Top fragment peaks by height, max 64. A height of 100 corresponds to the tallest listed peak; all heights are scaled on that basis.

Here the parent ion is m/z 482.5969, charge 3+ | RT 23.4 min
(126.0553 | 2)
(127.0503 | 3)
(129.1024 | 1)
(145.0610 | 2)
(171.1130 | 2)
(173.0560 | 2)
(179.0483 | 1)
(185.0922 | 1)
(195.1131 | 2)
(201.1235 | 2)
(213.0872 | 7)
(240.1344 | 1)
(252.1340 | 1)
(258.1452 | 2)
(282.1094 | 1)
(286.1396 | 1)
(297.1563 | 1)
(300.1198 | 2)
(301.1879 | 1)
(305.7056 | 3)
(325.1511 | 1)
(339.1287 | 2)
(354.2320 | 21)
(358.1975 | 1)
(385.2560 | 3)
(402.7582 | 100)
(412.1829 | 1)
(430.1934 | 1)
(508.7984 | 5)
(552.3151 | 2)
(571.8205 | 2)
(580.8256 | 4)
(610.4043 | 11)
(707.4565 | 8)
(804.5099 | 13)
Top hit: GDLGSPDPPPKPLR (prob. 0.99)
Molecular formula: C64H104N18O20; Precursor mass error: +1.0 ppm; Bond coverage: 8 of 13
Annotation: 385.2560 [y3]; 610.4043 [y5]; 305.7056 [y5²⁺]; 707.4565 [y6]; 354.2320 [y6²⁺]; 804.5099 [y7]; 402.7582 [y7²⁺]; 508.7984 [y9²⁺]; 552.3151 [y10²⁺]; 580.8256 [y11²⁺]; 173.0560 [b2]; 286.1396 [b3]; 430.1934 [b5]; 571.8205 [y11-H2O²⁺]; 325.1511 [b4-H2O]; 412.1829 [b5-H2O]; 145.0610 [a2]; 258.1452 [a3]; 171.1130 [internal LG]; 185.0922 [internal SP]; 195.1131 [internal PP]; 213.0872 [internal PD]; 282.1094 [internal SPD-H2O]; 300.1198 [internal SPD]

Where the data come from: Sample conditions: run type: standard. The data were collected using HCD fragmentation. Origin: chemical peptide synthesis.